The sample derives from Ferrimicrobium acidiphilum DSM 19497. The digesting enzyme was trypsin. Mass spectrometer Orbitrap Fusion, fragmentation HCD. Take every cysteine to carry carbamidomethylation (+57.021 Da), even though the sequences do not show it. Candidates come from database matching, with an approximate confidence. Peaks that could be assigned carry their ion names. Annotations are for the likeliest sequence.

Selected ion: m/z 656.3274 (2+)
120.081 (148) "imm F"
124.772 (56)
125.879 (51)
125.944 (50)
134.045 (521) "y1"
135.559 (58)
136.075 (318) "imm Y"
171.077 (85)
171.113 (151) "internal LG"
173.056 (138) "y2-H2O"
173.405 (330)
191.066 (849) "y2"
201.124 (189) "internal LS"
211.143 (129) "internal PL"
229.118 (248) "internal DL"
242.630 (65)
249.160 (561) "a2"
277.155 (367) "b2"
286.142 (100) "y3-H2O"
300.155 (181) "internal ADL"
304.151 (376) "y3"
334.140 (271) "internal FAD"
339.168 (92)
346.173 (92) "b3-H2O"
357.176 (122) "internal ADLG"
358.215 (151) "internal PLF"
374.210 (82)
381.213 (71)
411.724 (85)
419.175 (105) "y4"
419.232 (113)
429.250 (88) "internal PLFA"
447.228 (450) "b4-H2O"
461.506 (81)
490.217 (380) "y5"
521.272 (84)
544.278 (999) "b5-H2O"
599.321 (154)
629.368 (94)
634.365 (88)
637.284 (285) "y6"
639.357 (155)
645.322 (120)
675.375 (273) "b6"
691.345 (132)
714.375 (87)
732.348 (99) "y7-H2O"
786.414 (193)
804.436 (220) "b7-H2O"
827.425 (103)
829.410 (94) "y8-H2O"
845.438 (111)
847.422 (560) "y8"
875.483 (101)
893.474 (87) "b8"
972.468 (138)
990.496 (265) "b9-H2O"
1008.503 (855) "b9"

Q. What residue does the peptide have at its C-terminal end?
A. D, that is, aspartate.

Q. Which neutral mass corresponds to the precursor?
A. In daltons, 1310.640, from (m/z − 1.00728) × 2.

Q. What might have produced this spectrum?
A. YLSTPLFADLGD (very strong, 99%)

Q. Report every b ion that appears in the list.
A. b2, b6, b8 and b9.

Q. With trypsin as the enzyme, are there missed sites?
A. No.

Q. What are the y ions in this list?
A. y1, y2, y3, y4, y5, y6 and y8.